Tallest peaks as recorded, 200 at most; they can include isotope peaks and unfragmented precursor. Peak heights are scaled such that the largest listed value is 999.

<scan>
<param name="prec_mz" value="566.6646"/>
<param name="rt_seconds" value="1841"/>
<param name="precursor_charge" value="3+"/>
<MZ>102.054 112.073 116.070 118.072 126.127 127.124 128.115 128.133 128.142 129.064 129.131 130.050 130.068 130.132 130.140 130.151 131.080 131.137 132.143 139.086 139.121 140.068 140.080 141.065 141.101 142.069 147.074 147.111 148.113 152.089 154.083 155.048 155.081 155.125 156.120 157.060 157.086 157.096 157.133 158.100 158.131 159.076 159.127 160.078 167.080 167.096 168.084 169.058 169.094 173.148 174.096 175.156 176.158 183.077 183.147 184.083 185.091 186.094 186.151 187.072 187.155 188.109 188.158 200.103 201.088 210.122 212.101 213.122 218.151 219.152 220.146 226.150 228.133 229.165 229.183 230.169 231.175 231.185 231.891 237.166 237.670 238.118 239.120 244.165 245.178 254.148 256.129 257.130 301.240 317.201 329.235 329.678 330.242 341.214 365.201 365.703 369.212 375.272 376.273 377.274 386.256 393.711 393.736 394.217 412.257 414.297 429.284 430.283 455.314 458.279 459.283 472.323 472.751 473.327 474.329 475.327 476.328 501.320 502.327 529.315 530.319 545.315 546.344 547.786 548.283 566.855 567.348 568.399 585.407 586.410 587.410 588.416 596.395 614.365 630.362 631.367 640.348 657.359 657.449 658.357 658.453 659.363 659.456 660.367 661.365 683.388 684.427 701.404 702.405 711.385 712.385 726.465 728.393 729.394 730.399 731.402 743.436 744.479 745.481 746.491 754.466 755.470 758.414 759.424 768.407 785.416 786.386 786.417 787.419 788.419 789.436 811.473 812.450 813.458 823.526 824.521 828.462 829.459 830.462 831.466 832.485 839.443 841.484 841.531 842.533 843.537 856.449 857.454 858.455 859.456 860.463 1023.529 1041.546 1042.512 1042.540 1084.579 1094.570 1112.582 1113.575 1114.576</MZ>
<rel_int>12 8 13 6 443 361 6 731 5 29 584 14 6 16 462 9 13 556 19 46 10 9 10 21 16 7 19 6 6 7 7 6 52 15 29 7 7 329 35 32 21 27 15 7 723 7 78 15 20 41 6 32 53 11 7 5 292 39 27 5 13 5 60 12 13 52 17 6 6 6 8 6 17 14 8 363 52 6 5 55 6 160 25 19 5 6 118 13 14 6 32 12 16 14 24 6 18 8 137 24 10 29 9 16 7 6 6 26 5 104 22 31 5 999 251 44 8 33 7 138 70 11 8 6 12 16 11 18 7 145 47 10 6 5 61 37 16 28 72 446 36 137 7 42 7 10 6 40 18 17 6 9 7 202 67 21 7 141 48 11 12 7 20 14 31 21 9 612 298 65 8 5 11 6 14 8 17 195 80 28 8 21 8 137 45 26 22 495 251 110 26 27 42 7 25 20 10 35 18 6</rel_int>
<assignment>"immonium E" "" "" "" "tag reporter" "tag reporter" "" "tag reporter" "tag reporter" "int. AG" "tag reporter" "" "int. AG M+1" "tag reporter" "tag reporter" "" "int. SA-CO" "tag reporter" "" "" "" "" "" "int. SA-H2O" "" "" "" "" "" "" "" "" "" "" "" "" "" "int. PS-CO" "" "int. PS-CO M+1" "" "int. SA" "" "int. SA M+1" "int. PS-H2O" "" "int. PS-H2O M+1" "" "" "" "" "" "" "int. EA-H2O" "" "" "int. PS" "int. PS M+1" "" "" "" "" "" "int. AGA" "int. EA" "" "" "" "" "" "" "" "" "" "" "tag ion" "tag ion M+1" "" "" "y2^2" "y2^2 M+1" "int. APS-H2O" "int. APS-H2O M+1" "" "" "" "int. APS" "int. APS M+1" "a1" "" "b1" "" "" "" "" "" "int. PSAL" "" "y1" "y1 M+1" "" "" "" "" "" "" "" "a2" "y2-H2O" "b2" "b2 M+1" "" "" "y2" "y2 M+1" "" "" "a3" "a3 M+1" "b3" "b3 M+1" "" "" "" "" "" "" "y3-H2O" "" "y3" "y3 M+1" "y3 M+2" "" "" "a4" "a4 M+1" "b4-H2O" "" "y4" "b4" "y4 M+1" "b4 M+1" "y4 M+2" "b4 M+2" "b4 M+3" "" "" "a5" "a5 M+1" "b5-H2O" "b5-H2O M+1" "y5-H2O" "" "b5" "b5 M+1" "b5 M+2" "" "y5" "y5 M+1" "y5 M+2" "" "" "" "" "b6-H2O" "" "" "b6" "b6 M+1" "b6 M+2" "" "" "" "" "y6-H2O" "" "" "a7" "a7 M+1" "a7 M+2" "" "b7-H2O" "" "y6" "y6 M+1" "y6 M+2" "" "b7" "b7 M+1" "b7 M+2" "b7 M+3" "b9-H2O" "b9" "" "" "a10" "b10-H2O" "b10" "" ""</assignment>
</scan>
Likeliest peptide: (tmt)-VEAEAGAPSALPK(tmt) [confident, 99%]
Elemental formula: C70[13C]8H130N16[15N]2O23
Mass error: -2.7 ppm
Backbone bonds with an ion: 12 of 12
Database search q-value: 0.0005
Protein match: Obg-like ATPase 1 (HaLaN_17366, A0A699ZNF0)
Protein positions: 245-257

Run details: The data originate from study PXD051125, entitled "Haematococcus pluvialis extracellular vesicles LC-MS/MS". The sample: organism: Haematococcus pluvialis; material: extracellular vesicles from culture medium; treatment: high light (350 µmol/m2/s) and sodium acetate (45 mM) stress; extract: exosome protein extraction kit, tryptic peptides; method: TMT labelling, HPLC fractionation, LC-MS/MS. The protease here was trypsin.